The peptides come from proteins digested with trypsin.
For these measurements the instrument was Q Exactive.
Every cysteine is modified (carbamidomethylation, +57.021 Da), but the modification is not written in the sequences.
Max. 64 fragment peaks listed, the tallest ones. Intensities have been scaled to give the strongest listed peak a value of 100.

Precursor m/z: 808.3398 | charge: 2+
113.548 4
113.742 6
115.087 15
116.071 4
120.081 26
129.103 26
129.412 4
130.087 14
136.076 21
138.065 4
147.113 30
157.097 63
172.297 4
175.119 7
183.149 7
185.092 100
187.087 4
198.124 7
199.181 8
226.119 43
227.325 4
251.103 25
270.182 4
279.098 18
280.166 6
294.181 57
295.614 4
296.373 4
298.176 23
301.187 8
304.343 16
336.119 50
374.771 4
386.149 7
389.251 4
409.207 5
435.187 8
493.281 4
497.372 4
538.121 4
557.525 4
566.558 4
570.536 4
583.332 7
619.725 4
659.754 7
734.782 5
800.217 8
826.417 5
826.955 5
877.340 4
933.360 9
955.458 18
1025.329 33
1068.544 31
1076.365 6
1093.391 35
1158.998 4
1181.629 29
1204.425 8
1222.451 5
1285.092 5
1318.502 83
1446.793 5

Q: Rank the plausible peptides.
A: SPIPQCGCCFDFK, 0.99

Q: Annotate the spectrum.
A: 120.081 is imm F; 129.103 is y1-H2O; 130.087 is y1-NH3; 147.113 is y1; 157.097 is a2; 185.092 is b2; 198.124 is int(PQ-CO); 226.119 is int(PQ); 270.182 is a3; 280.166 is b3-H2O; 294.181 is y2; 298.176 is b3; 386.149 is int(PQC); 409.207 is y3; 538.121 is int(CGCC); 659.754 is y10(2+); 933.360 is y7; 1076.365 is y8-NH3; 1093.391 is y8; 1204.425 is y9-NH3; 1318.502 is y10

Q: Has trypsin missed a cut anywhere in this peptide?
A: Zero.

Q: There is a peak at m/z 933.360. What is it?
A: m/z 933.360 corresponds to y7, i.e. the last 7 residues (GCCFDFK), charge 1+.

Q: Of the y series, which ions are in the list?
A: y1, y2, y3, y7, y8 and y10.